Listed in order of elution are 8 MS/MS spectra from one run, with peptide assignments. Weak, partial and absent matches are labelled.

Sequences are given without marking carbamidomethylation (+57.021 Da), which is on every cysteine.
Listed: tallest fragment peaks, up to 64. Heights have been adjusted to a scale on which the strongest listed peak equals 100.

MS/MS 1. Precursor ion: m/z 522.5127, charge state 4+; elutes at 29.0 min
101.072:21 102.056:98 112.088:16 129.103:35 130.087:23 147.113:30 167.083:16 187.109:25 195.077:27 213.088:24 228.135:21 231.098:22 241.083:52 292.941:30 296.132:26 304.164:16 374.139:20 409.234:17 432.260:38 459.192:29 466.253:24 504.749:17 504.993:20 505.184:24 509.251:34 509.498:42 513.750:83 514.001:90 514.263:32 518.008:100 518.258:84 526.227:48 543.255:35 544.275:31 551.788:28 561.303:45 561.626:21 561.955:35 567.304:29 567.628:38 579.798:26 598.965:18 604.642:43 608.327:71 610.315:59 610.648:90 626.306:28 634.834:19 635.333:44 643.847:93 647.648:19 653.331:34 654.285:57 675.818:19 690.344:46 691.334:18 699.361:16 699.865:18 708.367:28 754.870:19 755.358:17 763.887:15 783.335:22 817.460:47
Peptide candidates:
1. EEERQEALRQQEEERK, probability 0.99
Modifications: none
Residues the ladder does not order: R4-Q5, R9-Q11, E14-R15
Matched peaks: 147.113 [y1 +K], 432.260 [y3 +ER], 561.303 [y4 +E], 690.344 [y5 +E], 551.788 [y8^2 +RQQ], 608.327 [y9^2 +L], 643.847 [y10^2 +A], 708.367 [y11^2 +E], 567.304 [y13^3 +RQ], 610.315 [y14^3 +E], 653.331 [y15^3 +E], 647.648 [b15^3], 129.103 [y1-H2O], 130.087 [y1-NH3], 544.275 [y4-NH3], 634.834 [y10-H2O^2], 635.333 [y10-NH3^2], 699.361 [y11-H2O^2], 763.887 [y12-NH3^2], 241.083 [b2-H2O], 526.227 [b4-H2O], 654.285 [b5-H2O], 783.335 [b6-H2O], 626.306 [b10-H2O^2], 754.870 [b12-H2O^2], 755.358 [b12-NH3^2], 102.056 [a1], 231.098 [a2], 518.008 [p-H2O^4], 518.258 [p-NH3^4], 543.255 [internal EERQ], 101.072 [Q immonium], 112.088 [R-NH3 immonium], 610.648 [y14^3 isotope], 699.865 [y11-H2O^2 isotope]

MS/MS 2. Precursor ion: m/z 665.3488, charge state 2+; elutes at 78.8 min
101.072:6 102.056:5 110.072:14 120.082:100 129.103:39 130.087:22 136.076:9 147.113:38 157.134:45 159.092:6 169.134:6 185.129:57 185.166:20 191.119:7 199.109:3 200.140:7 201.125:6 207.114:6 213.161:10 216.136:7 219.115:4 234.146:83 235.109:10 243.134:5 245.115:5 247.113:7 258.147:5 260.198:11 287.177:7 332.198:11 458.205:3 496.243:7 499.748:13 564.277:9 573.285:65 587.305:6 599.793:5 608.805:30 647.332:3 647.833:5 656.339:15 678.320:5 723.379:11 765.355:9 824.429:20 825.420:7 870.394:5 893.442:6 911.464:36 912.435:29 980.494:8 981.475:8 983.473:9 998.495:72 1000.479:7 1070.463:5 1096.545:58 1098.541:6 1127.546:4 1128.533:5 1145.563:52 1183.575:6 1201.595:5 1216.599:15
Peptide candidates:
1. LAFSSTARFDSK, probability 0.99
Modifications: none
Residues the ladder does not order: A7-R8, F9-D10
Matched peaks: 147.113 [y1 +K], 234.146 [y2 +S], 496.243 [y4 +FD], 723.379 [y6 +AR], 824.429 [y7 +T], 911.464 [y8 +S], 998.495 [y9 +S], 499.748 [y9^2], 1145.563 [y10 +F], 573.285 [y10^2], 1216.599 [y11 +A], 608.805 [y11^2], 185.129 [b2 +LA], 332.198 [b3 +F], 1096.545 [b10], 1183.575 [b11 +S], 129.103 [y1-H2O], 130.087 [y1-NH3], 216.136 [y2-H2O], 981.475 [y9-NH3], 1127.546 [y10-H2O], 1128.533 [y10-NH3], 564.277 [y10-H2O^2], 599.793 [y11-H2O^2], 157.134 [a2], 656.339 [p-H2O^2], 191.119 [internal AF-CO], 207.114 [internal FS-CO], 219.115 [internal AF], 235.109 [internal FS], 120.082 [F immonium]

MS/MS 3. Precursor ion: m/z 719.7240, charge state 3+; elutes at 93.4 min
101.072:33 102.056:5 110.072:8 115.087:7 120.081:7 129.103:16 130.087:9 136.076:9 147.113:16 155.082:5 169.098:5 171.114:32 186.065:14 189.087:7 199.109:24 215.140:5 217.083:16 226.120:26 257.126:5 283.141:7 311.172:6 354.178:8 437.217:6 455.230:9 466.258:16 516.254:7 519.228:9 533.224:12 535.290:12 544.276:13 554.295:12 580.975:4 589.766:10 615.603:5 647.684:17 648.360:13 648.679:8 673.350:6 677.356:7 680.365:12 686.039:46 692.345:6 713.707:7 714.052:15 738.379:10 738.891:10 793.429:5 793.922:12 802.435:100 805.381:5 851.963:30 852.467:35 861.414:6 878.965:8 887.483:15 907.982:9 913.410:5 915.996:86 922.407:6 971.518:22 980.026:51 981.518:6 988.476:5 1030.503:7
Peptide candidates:
1. TPQGAVPAYLLDREGQSRAK, probability 0.90
Modifications: none
Residues the ladder does not order: P7-D12, R13-A19
Matched peaks: 147.113 [y1 +K], 466.258 [y8^2], 802.435 [y14^2], 851.963 [y15^2 +V], 887.483 [y16^2 +A], 915.996 [y17^2 +G], 980.026 [y18^2 +Q], 686.039 [y19^3 +P], 199.109 [b2 +TP], 455.230 [b5 +QGA], 554.295 [b6 +V], 129.103 [y1-H2O], 130.087 [y1-NH3], 793.429 [y14-H2O^2], 793.922 [y14-NH3^2], 878.965 [y16-NH3^2], 971.518 [y18-NH3^2], 437.217 [b5-H2O], 171.114 [a2], 714.052 [p-NH3^3], 169.098 [internal PA], 226.120 [internal PQ], 257.126 [internal QGA], 283.141 [internal PQG], 354.178 [internal PQGA], 101.072 [Q immonium], 102.056 [E immonium], 136.076 [Y immonium], 852.467 [y15^2 isotope]

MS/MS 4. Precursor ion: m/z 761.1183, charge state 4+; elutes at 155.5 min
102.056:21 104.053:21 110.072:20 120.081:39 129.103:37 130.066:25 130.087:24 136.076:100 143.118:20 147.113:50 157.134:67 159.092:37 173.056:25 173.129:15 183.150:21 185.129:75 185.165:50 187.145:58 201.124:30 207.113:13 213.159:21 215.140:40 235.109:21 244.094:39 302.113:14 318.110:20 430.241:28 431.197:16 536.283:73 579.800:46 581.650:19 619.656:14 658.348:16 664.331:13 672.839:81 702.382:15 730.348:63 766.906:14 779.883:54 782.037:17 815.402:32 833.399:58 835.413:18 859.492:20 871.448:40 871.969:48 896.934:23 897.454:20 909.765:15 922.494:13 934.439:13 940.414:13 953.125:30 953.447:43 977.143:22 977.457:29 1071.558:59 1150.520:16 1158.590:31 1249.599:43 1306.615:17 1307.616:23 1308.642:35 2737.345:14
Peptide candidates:
1. LAMDLPGHADEVYAVDWSPDGQRVASGGK, probability 0.99
Modifications: none
Residues the ladder does not order: L1-A2, M3-D4, P6-G7, A9-E11, P19-D20, G21-G28
Matched peaks: 147.113 [y1 +K], 859.492 [y9], 430.241 [y9^2], 1071.558 [y11 +PD], 536.283 [y11^2], 1158.590 [y12 +S], 579.800 [y12^2], 672.839 [y13^2 +W], 730.348 [y14^2 +D], 779.883 [y15^2 +V], 815.402 [y16^2 +A], 896.934 [y17^2 +Y], 782.037 [y22^3], 833.399 [y24^3 +PG], 953.125 [y27^3 +MDL], 185.129 [b2 +LA], 431.197 [b4 +MD], 835.413 [b8], 1150.520 [b11 +ADE], 1249.599 [b12 +V], 129.103 [y1-H2O], 130.087 [y1-NH3], 664.331 [y13-NH3^2], 157.134 [a2], 173.056 [internal DG], 207.113 [internal YA-CO], 235.109 [internal YA], 302.113 [internal DW], 318.110 [internal AMD], 102.056 [E immonium], 104.053 [M immonium], 110.072 [H immonium], 136.076 [Y immonium], 159.092 [W immonium]

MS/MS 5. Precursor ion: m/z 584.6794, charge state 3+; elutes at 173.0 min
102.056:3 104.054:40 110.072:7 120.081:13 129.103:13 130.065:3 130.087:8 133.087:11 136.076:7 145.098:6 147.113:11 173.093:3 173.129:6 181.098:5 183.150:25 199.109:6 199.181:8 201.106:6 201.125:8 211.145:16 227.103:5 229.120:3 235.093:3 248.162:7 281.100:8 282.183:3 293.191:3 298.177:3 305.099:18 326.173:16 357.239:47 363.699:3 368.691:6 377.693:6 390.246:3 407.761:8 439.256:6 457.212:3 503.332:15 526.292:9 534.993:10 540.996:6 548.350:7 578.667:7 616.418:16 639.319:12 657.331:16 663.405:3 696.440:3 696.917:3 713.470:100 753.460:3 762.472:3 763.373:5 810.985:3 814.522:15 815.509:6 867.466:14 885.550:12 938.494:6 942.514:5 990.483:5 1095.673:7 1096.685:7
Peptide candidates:
1. MPLDLSPLATPIIRSK, probability 0.99
Modifications: none
Residues the ladder does not order: L3-D4, L5-S6, P7-L8, R14-S15
Matched peaks: 147.113 [y1 +K], 390.246 [y3 +RS], 503.332 [y4 +I], 616.418 [y5 +I], 713.470 [y6 +P], 357.239 [y6^2], 814.522 [y7 +T], 407.761 [y7^2], 885.550 [y8 +A], 548.350 [y10^2 +PL], 762.472 [y14^2], 810.985 [y15^2 +P], 540.996 [y15^3], 457.212 [b4], 657.331 [b6 +LS], 867.466 [b8 +PL], 938.494 [b9 +A], 129.103 [y1-H2O], 130.087 [y1-NH3], 696.440 [y6-NH3], 696.917 [y13-H2O^2], 753.460 [y14-H2O^2], 639.319 [b6-H2O], 201.106 [a2], 578.667 [p-H2O^3], 145.098 [internal AT-CO], 173.093 [internal AT], 173.129 [internal LS-CO], 181.098 [internal TP-H2O], 183.150 [internal PL-CO], 199.109 [internal TP], 201.125 [internal LS], 211.145 [internal PL], 229.120 [internal LD], 282.183 [internal PLA], 298.177 [internal LSP], 326.173 [internal PLD], 439.256 [internal PLDL], 526.292 [internal PLDLS], 104.054 [M immonium]

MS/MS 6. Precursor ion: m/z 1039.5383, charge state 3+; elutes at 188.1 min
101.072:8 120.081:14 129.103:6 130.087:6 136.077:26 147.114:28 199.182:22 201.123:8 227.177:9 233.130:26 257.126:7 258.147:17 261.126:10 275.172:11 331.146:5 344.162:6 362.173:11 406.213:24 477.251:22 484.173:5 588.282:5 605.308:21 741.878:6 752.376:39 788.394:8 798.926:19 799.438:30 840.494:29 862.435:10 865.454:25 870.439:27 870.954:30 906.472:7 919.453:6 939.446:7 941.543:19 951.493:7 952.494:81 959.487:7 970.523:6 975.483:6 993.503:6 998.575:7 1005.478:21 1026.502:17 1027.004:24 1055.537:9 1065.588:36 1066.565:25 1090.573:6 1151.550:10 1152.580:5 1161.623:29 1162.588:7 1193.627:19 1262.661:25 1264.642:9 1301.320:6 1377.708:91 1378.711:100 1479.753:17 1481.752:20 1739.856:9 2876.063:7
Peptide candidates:
1. LLSAERAVTGYTDPYTGQQISLFQAMQK, probability 0.99
Modifications: none
Residues the ladder does not order: S3-V8, P14-Y15, G17-Q18
Matched peaks: 147.114 [y1 +K], 275.172 [y2 +Q], 406.213 [y3 +M], 477.251 [y4 +A], 605.308 [y5 +Q], 752.376 [y6 +F], 865.454 [y7 +L], 952.494 [y8 +S], 1065.588 [y9 +I], 1193.627 [y10 +Q], 1378.711 [y12 +GQ], 1479.753 [y13 +T], 1739.856 [y15 +PY], 870.439 [y15^2], 227.177 [b2 +LL], 840.494 [b8], 941.543 [b9 +T], 998.575 [b10 +G], 1161.623 [b11 +Y], 1262.661 [b12 +T], 1377.708 [b13 +D], 1026.502 [b19^2], 129.103 [y1-H2O], 130.087 [y1-NH3], 258.147 [y2-NH3], 588.282 [y5-NH3], 919.453 [y16-NH3^2], 199.182 [a2], 201.123 [internal LS], 233.130 [internal PY-CO], 257.126 [internal QQ], 261.126 [internal PY], 331.146 [internal QAM], 344.162 [internal PYT-H2O], 362.173 [internal PYT], 101.072 [Q immonium], 120.081 [F immonium], 136.077 [Y immonium], 1027.004 [b19^2 isotope]

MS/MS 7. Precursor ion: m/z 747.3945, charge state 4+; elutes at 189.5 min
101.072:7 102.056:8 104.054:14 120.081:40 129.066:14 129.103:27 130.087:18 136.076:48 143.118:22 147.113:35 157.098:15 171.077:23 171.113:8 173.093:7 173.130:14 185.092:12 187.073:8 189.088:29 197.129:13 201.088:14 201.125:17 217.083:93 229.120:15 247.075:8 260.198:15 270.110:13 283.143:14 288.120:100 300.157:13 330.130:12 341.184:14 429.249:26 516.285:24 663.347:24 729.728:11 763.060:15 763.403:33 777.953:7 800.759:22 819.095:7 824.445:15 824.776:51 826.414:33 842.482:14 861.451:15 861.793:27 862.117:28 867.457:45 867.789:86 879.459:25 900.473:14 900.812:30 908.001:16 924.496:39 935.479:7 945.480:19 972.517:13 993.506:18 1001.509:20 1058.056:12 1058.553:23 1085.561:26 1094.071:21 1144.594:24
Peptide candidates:
1. TDAVEALTALN(deam)HYQIRVPNGSNPYTLK, probability 0.50
2. TDAVEALTALNHYQIRVPN(deam)GSNPYTLK, probability 0.20
3. TDAVEALTALNHYQ(deam)IRVPNGSNPYTLK, probability 0.20
The peaks do not settle the modification site.
Matched peaks under the best match: 147.113 [y1 +K], 260.198 [y2 +L], 879.459 [y8], 993.506 [y9 +N], 1001.509 [y17^2], 1058.056 [y18^2 +L], 800.759 [y21^3 +LTA], 824.445 [y22^3 +A], 867.457 [y23^3 +E], 900.473 [y24^3 +V], 217.083 [b2 +TD], 288.120 [b3 +A], 129.103 [y1-H2O], 130.087 [y1-NH3], 861.451 [y8-H2O], 935.479 [y16-NH3^2], 270.110 [b3-H2O], 189.088 [a2], 300.157 [internal AVE], 101.072 [Q immonium], 102.056 [E immonium], 136.076 [Y immonium], 867.789 [y23^3 isotope], 900.812 [y24^3 isotope], 1058.553 [y18^2 isotope]

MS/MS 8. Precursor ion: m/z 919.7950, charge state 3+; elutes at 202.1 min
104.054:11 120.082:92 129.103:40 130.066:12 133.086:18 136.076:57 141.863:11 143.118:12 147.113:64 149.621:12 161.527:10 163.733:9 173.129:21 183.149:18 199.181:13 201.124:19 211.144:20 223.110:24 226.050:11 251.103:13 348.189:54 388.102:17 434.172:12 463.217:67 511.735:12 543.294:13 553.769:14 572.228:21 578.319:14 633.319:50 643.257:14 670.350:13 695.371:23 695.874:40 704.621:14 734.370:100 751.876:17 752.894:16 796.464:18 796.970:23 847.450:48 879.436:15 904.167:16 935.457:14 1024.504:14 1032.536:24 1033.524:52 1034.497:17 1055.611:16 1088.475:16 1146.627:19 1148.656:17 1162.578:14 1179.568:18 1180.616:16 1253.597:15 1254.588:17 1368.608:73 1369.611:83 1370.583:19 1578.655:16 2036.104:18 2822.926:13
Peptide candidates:
1. SYAQRTEVNGFDPLFNAITGLN(deam)GSGK, probability 0.90
Modifications: deamidation on N22
Residues the ladder does not order: S1-Y2, A3-V8, N9-G10, P13-F15, N16-A17, G20-L21, G23-G25
Matched peaks: 147.113 [y1 +K], 348.189 [y4 +GSG], 463.217 [y5 +N(deam)], 633.319 [y7 +GL], 734.370 [y8 +T], 847.450 [y9 +I], 1032.536 [y11 +NA], 695.371 [y14^2 +PLF], 752.894 [y15^2 +D], 251.103 [b2 +SY], 935.457 [b8], 553.769 [b10^2 +NG], 1253.597 [b11 +F], 1368.608 [b12 +D], 129.103 [y1-H2O], 1162.578 [y12-NH3], 223.110 [a2], 183.149 [internal PL-CO], 211.144 [internal PL], 434.172 [internal NGFD], 543.294 [internal PLFNA], 120.082 [F immonium], 136.076 [Y immonium], 1369.611 [b12 isotope]

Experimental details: Sample organism: Homo sapiens. Sample conditions: method: Q Exactive, LC-MS/MS. Digestion enzyme: trypsin. How were the ions fragmented? By HCD.